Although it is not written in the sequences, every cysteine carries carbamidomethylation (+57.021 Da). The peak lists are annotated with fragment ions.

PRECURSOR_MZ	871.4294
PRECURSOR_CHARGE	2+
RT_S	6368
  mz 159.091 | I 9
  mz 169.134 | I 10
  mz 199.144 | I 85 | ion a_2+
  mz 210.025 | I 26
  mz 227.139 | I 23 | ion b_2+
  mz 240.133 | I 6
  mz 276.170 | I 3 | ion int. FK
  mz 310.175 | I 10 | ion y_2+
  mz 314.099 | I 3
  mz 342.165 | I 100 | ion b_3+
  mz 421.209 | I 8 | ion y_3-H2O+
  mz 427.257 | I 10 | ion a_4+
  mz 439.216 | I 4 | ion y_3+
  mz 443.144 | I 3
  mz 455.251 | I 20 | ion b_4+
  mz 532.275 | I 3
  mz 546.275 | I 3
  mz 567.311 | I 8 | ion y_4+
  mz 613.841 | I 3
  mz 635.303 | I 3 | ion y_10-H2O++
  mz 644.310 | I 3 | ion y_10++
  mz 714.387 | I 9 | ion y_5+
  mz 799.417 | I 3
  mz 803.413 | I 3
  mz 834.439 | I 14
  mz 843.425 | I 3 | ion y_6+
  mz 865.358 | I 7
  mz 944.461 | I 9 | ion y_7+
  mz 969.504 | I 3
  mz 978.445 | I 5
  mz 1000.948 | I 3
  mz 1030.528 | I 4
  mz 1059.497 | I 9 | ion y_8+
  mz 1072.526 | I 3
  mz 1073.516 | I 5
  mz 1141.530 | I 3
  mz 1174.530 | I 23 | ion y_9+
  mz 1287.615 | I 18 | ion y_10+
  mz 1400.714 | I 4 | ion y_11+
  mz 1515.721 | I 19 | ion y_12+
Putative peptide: [+26.0157]-SIDLLDDTEFKEYK (fair)
Neutral mass: 1740.844 Da

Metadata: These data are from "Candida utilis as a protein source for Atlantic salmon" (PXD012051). Organism: Salmo salar. Conditions of this sample: material: blood plasma. Digestion enzyme: trypsin. The data come from Q Exactive.